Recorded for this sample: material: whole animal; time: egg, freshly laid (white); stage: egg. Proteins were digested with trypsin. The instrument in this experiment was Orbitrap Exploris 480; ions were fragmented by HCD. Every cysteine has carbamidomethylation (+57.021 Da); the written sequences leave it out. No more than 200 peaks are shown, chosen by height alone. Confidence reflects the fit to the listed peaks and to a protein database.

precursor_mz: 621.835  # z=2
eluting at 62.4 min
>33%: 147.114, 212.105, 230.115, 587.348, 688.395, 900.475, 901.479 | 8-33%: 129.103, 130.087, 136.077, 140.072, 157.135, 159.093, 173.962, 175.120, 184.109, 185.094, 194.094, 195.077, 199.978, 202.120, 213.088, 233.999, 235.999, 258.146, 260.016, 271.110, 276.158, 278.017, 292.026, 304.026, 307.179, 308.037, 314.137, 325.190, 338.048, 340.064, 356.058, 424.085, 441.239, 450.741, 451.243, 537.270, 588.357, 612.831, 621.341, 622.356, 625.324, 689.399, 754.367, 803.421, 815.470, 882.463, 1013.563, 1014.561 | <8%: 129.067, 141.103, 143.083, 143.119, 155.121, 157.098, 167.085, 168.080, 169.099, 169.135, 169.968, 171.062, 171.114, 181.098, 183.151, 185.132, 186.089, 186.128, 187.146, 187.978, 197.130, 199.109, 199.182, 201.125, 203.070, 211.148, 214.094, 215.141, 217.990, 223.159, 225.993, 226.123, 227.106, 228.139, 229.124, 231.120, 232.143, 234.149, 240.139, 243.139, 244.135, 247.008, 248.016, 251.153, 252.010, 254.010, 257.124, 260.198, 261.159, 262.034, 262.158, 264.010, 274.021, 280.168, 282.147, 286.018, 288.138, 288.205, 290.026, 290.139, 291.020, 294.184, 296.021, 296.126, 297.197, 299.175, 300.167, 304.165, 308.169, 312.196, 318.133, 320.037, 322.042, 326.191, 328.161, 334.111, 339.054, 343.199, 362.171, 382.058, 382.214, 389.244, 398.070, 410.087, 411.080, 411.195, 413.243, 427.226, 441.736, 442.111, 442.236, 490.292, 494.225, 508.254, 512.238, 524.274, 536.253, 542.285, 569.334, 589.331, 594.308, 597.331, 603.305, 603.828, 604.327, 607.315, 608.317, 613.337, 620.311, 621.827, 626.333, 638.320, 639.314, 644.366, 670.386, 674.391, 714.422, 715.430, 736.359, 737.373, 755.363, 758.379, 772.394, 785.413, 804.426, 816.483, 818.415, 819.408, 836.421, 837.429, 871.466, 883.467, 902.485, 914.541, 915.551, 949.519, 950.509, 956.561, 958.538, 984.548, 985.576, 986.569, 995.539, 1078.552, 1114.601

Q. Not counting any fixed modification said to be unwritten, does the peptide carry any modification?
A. No.

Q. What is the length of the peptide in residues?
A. 11 amino acid residues.

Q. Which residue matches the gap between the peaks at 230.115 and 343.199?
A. Gap 113.084: leucine or isoleucine (L/I), residue mass 113.084.

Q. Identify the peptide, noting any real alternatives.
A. QTLPDTPTLEK
Match probability: 99%

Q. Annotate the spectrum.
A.
129.103	y1-H2O
130.087	y1-NH3
147.114	y1
171.114	TP-CO internal
181.098	TP-H2O internal
183.151	LP-CO internal
187.146	TL-CO internal
197.130	TL-H2O internal
199.109	TP internal
202.120	a2
211.148	LP internal
212.105	b2-H2O
213.088	b2-NH3
214.094	b2-NH3 iso1
215.141	TL internal
230.115	b2
231.120	b2 iso1
258.146	y2-H2O
276.158	y2
294.184	TLP-H2O internal
296.126	PDT-H2O internal
312.196	TLP internal
314.137	PDT internal
325.190	b3-H2O
326.191	b3-H2O iso1
343.199	b3
389.244	y3
413.243	TPTL internal
427.226	TLPD internal
441.239	PTLE internal
441.736	y8-H2O++
442.236	y8-H2O++ iso1
450.741	y8++
451.243	y8++ iso1
490.292	y4
512.238	PDTPT internal
537.270	b5-H2O
569.334	y5-H2O
587.348	y5
588.357	y5 iso1
612.831	p-H2O++
613.337	p-H2O++ iso1
625.324	PDTPTL internal
626.333	PDTPTL internal iso1
638.320	b6-H2O
670.386	y6-H2O
688.395	y6
689.399	y6 iso1
736.359	b7-NH3
785.413	y7-H2O
803.421	y7
804.426	y7 iso1
836.421	b8-H2O
837.429	b8-H2O iso1
882.463	y8-H2O
883.467	y8-H2O iso1
900.475	y8
901.479	y8 iso1
902.485	y8 iso2
1013.563	y9
1014.561	y9 iso1
1078.552	b10-H2O
1114.601	y10
Likely also present: AANAVTPTVELR (2+, m/z 621.35): b2 143.083, y1 175.120, b3 257.124, y2 288.205, y6 714.422, y7 815.470, y8 914.541, y9 985.576